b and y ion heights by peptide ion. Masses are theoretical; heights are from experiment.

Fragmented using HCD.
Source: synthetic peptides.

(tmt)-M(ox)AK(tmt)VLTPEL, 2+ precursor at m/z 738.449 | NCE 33
261.145 3 y2
358.197 61 y3
377.206 6 b1
448.243 2 b2
452.788 13 b4^2+
459.245 14 y4
509.330 37 b5^2+
559.854 100 b6^2+
671.397 10 y6
672.902 29 b8^2+
805.501 2 b3
904.569 3 b4
1017.653 6 b5
1028.655 2 y7
1099.692 4 y8
1118.701 11 b6

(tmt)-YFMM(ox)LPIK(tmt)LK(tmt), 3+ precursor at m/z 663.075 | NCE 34
376.276 37 y1
393.234 34 b1
423.812 17 y3^2+
489.360 24 y2
528.881 100 y5^2+
540.302 17 b2
585.423 20 y6^2+
658.941 7 y7^2+
671.342 21 b3
724.461 10 y8^2+
749.932 10 b8^2+
797.995 22 y9^2+
806.474 10 b9^2+
818.378 10 b4
846.618 7 y3
931.462 11 b5
1056.755 17 y5

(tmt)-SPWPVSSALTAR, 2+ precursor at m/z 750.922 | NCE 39
175.119 32 y1
246.156 6 y2
317.202 100 b1
347.204 4 y3
414.255 5 b2
451.259 3 y9^2+
460.288 3 y4
531.325 5 y5
544.298 2 y10^2+
600.334 40 b3
618.357 6 y6
697.387 2 b4
705.389 15 y7
796.456 8 b5
804.457 7 y8
883.488 6 b6
901.510 67 y9
970.520 3 b7
1041.557 7 b8
1087.589 7 y10
1154.641 4 b9
1184.642 55 y11
1255.688 2 b10
1326.725 4 b11

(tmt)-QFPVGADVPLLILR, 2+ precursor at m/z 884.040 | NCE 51
175.119 46 y1
288.203 8 y2
358.229 100 b1
401.287 4 y3
505.297 46 b2
514.371 4 y4
602.350 3 b3
627.455 2 y5
701.418 9 b4
724.508 8 y6
758.440 9 b5
823.576 16 y7
829.477 2 b6
944.504 26 b7
1043.572 2 b8
1066.662 1 y10

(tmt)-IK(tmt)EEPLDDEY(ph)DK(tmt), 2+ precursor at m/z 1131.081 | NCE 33
343.254 16 b1
376.276 100 y1
491.303 10 y2
700.512 19 b2
734.332 11 y3
829.555 28 b3
863.375 26 y4
943.447 11 b11^2+
958.597 60 b4
959.958 23 y11^2+
978.402 49 y5
1093.429 11 y6
1168.734 7 b6
1283.761 51 b7
1303.566 34 y8
1398.788 33 b8
1527.831 6 b9
1885.887 18 b11

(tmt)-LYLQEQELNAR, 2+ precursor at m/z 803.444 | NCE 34
175.119 38 y1
246.156 11 y2
343.254 100 b1
360.199 9 y3
473.283 41 y4
506.318 65 b2
602.326 8 y5
619.402 43 b3
730.384 35 y6
747.460 40 b4
859.427 23 y7
876.503 32 b5
987.485 31 y8
1004.561 15 b6
1100.569 33 y9
1133.604 33 b7
1246.688 11 b8
1263.633 67 y10
1360.731 8 b9
1431.768 10 b10